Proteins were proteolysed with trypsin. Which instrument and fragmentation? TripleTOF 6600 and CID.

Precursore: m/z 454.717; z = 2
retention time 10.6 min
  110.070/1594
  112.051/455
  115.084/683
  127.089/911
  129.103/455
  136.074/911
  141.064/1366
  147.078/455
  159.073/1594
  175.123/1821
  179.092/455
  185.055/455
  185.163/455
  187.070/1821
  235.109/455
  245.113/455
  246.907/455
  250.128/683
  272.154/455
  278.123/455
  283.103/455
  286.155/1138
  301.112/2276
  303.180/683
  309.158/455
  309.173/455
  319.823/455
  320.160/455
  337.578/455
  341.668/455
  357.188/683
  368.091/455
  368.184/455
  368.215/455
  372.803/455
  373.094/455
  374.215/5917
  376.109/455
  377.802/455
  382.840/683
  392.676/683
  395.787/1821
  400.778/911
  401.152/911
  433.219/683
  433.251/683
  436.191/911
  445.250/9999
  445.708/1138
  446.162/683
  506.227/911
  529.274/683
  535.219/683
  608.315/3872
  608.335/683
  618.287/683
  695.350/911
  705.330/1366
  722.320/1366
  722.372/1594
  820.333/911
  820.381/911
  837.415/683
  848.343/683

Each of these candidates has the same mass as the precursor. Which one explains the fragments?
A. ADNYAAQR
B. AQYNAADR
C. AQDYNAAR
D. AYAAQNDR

A
The b and y ions that match come to 8 for A, 0 for B, 0 for C and 1 for D.

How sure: near certain, 98%
Fragment ions: 136.074 = imm. Y; 187.070 = b2; 235.109 = YA internal; 283.103 = b3-H2O; 286.155 = y2-NH3; 301.112 = b3; 303.180 = y2; 357.188 = y3-NH3; 374.215 = y3; 445.250 = y4; 445.708 = precursor-H2O^2; 446.162 = b4-H2O; 535.219 = b5; 608.315 = y5; 705.330 = y6-NH3; 722.372 = y6